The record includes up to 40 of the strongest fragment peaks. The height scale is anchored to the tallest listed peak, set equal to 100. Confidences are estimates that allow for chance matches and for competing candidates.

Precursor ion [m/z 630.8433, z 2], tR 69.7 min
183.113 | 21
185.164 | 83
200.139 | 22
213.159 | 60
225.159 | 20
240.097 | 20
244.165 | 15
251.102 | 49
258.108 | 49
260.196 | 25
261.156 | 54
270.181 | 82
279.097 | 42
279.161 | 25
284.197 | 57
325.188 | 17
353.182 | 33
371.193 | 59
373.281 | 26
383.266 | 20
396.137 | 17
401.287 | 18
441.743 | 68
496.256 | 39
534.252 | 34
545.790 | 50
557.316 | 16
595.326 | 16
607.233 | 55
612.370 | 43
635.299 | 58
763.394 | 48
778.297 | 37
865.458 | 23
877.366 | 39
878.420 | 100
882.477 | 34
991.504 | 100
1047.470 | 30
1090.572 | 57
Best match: AVVLDKTSADGGK
P(correct): 99%
Modifications: none; Formula: C53H93N15O20; Theoretical neutral mass: 1259.6721 Da; Explained intensity: 40%; From protein: Protein TolB homolog (CT0636, Q8KEQ0); Protein positions: 45-57; Organism: Chlorobaculum tepidum; Observed mass: 1259.672 Da; Residues the ladder does not order: S8-D10, G11-K13
Ion assignments:
y9: 878.420
y10: 991.504
b3: 270.181
y7: 635.299
y11: 1090.572
y3: 261.156
y11++: 545.790
y8: 763.394
y10++: 496.256
y6: 534.252
b4: 383.266
y12++: 595.326

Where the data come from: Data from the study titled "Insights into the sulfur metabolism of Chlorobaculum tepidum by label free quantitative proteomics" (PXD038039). The sample analysed here came from Chlorobaculum tepidum TLS. Experimental condition: material: whole cell lysate; time: 40 hours post incubation. Digested with trypsin. Fragment ions were generated by HCD.